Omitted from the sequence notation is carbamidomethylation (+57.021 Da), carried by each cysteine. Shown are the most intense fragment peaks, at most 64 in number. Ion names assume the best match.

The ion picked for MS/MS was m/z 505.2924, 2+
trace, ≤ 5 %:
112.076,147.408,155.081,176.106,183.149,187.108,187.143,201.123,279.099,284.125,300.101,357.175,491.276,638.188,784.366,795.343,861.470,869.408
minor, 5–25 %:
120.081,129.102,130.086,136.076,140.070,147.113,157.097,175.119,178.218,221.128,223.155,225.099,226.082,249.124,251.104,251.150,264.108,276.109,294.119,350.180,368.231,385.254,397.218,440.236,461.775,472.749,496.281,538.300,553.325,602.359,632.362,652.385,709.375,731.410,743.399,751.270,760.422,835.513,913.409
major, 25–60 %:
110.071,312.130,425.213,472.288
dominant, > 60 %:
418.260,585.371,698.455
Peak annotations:
- 585.371: y_5
- 698.455: y_6
- 418.260: y_7^2
- 312.130: b_3
- 472.288: y_4
- 110.071: immonium H
- 425.213: b_4
- 175.119: y_1
- 294.119: b_3-18
- 251.150: HL internal
- 385.254: y_3
- 461.775: y_8^2
- 223.155: HL-28 internal
- 538.300: b_5
- 397.218: a_4
- 835.513: y_7
- 225.099: SH internal
- 368.231: y_3-17
- 201.123: LS internal
Top hit: SSHLLSPLR, probability 99%
Formula: C44H76N14O13
Mass error: -1.4 ppm
Share of listed intensity explained: 62%
Cleavages seen: 7 of 8
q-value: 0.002
Order taken from the database: P7-L8

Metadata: Experimental condition: run type: standard; material: synthetic tryptic peptide pool. Acquisition details: instrument Orbitrap Fusion ETD, fragmentation HCD. Source: synthetic peptides.